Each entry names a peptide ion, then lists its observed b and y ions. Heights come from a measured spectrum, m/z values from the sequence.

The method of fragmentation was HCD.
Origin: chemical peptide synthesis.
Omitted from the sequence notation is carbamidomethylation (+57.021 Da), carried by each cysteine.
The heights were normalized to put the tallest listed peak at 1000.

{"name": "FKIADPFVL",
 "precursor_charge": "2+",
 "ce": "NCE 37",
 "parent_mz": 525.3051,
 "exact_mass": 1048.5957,
 "moz": [132.10, 231.17, 276.17, 336.69, 389.25, 460.29, 575.32, 672.37, 819.44, 918.51],
 "I": [926, 695, 395, 172, 250, 208, 707, 392, 1000, 156],
 "assignment": ["y1", "y2", "b2", "b6^2", "b3", "b4", "b5", "b6", "b7", "b8"]}

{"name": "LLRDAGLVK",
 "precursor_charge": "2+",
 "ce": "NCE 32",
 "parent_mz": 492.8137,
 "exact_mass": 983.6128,
 "moz": [147.11, 244.17, 246.18, 313.68, 383.28, 416.29, 436.27, 487.32, 498.30, 602.35, 626.36, 739.45, 758.45, 838.51],
 "I": [909, 85, 265, 16, 38, 16, 25, 64, 100, 25, 276, 1000, 33, 469],
 "assignment": ["y1", "y5^2", "y2", "b6^2", "b3", "y4", "y8^2", "y5", "b4", "y6", "b6", "b7", "y7", "b8"]}

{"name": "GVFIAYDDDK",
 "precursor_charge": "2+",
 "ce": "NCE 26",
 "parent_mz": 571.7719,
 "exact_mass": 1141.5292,
 "moz": [147.11, 157.10, 262.14, 304.17, 377.17, 417.25, 420.19, 488.29, 492.19, 493.73, 651.35, 655.26, 726.29, 839.38, 986.45],
 "I": [11, 85, 53, 351, 39, 55, 11, 33, 64, 93, 6, 307, 1000, 388, 297],
 "assignment": ["y1", "b2", "y2", "b3", "y3", "b4", "y7^2", "b5", "y4", "y8^2", "b6", "y5", "y6", "y7", "y8"]}